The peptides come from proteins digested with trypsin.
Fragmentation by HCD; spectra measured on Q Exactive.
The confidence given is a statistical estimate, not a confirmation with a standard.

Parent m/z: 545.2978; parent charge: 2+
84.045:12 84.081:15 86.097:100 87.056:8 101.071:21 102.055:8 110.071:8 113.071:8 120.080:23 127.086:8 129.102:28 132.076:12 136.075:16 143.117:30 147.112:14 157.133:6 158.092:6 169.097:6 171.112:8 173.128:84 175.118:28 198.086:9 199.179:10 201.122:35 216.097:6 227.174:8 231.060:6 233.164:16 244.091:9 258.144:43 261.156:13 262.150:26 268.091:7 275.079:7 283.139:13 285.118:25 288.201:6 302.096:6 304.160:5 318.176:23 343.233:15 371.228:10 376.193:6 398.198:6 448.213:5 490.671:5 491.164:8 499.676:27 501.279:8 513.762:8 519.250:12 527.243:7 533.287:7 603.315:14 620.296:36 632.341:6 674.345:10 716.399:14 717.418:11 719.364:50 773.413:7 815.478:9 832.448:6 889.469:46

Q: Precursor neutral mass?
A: The neutral mass is 1088.581 Da, from (m/z − 1.00728) × 2.

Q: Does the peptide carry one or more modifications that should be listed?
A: No.

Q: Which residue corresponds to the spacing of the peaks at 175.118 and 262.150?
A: That is a gap of 87.032, so it matches serine (S) (residue mass 87.032).

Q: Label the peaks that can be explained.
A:
86.097: imm L/I
143.117: internal IG-CO
158.092: y1-NH3
171.112: internal IG
173.128: a2
175.118: y1
201.122: b2
258.144: b3
262.150: y2
343.233: a4
371.228: b4
448.213: y4
519.250: y5
620.296: y6
719.364: y7
832.448: y8
889.469: y9

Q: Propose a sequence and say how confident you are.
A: SIGIVTAADSR, confident, 99%

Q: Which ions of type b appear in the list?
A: b2, b3 and b4.